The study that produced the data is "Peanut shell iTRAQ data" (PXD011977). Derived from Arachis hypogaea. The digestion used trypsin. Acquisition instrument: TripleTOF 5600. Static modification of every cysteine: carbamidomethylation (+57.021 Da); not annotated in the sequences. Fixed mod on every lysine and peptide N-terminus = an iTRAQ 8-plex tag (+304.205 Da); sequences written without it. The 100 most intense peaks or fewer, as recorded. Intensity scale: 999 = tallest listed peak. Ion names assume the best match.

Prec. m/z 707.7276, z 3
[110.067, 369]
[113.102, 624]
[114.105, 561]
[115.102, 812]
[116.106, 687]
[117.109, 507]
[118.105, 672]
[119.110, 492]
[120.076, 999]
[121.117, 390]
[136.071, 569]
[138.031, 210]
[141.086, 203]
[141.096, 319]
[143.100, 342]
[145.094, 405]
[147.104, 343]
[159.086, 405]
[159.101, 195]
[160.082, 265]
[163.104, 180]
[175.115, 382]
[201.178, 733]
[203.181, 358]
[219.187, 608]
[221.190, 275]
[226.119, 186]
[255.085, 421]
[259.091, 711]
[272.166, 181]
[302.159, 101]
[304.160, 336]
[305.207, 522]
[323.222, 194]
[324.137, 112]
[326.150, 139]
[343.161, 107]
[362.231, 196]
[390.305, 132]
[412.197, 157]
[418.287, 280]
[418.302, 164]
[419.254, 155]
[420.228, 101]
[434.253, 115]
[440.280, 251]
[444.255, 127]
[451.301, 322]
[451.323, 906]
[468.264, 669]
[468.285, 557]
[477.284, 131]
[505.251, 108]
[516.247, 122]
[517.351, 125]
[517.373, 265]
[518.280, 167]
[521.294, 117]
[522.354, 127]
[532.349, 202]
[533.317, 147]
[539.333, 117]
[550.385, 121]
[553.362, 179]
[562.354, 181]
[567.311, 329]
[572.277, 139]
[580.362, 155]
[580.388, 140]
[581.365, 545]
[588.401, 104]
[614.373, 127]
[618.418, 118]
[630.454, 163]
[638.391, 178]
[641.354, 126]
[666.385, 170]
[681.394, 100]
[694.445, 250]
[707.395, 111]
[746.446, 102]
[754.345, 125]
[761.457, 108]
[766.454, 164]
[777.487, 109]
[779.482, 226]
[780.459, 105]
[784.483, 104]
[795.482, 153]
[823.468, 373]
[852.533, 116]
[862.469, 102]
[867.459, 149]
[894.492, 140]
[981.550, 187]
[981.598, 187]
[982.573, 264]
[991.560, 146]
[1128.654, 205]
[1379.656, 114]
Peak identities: no ion series assigned
Possible peptides: not identified
Precursor neutral mass: 2120.161 Da